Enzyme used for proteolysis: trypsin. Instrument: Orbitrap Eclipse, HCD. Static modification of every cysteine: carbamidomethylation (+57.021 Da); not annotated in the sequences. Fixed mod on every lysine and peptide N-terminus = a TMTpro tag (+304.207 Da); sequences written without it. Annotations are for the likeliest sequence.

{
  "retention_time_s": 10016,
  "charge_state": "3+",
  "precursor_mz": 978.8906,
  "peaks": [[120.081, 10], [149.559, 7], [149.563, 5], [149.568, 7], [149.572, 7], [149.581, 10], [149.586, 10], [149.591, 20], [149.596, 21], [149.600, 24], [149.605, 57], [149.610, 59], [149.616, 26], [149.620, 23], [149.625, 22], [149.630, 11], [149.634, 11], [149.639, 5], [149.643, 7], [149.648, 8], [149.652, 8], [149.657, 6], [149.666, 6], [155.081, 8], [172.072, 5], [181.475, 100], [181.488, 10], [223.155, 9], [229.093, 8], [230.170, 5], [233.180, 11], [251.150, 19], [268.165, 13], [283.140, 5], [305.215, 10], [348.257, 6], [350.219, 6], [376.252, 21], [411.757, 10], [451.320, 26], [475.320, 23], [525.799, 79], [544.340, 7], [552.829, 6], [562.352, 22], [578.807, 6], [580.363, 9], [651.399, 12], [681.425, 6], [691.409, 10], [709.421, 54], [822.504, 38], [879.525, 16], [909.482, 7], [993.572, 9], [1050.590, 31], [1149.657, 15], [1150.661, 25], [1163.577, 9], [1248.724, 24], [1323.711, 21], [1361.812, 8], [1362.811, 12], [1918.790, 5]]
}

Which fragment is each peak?
imm(F) = 120.081, internal GNG = 229.093, internal LPG = 268.165, whole tag = 305.215, a1 = 348.257, internal VIH = 350.219, b1 = 376.252, y1 = 451.320, b2 = 475.320, b3-H2O = 544.340, b3 = 562.352, y2 = 580.363, y3 = 651.399, a4 = 681.425, b4-H2O = 691.409, b4 = 709.421, b5 = 822.504, b6 = 879.525, y5 = 909.482, b7 = 993.572, b8 = 1050.590, b9 = 1149.657, b10 = 1248.724, y9 = 1323.711, b11 = 1361.812, b11 isotope = 1362.811

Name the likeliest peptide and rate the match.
{"AVSFIGNGVVIHLPGLFEEAEK": "99%"}

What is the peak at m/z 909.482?
The annotation at m/z 909.482 is y5, which stands for the last 5 residues (EEAEK), charge 1+.

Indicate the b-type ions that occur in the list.
b1, b2, b3, b4, b5, b6, b7, b8, b9, b10 and b11.

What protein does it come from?
Adenylosuccinate synthetase isozyme 1 (ADSS1, Q8N142, Homo sapiens), residues 94 to 115; it is shared, with other genes numbering 1.

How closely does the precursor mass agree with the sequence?
Using the theoretical m/z of 978.8910, one obtains an error of -0.4 ppm.